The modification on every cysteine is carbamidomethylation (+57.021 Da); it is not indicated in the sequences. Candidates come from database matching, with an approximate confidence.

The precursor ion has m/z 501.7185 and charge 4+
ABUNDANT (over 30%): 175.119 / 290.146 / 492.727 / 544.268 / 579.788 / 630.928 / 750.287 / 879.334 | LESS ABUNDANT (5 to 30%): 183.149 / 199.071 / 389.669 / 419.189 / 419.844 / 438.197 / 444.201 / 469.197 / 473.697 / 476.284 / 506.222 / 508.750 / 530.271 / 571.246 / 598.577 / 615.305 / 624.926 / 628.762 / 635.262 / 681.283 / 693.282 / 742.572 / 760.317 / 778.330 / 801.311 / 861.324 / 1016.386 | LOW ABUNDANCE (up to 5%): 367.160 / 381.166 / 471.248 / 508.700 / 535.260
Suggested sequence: LPCRYNSPHEDESEDR, 99%
Modified residues: only the fixed ones; Chemical formula: C81H122N26O32S; Calculated mass: 2002.8439 Da; Precursor error: +0.5 ppm; Matched intensity: 52%; Protein match: T-lymphocyte activation antigen CD80 (Cd80, Q00609); Observed mass: 2002.845 Da; Order taken from the database: C3-P8
Explained peaks:
ion	m/z
y1	175.119
y2	290.146
y3	419.189
y4	506.222
y5	635.262
y6	750.287
y7	879.334
y8	1016.386
y8^2+	508.700
y14^3+	598.577
y15^3+	630.928
y7-18	861.324
a2	183.149
int PCRYNS	778.330

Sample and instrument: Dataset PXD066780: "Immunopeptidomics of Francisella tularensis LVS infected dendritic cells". No protease digestion was performed before the peptides were measured. Spectra from Q Exactive.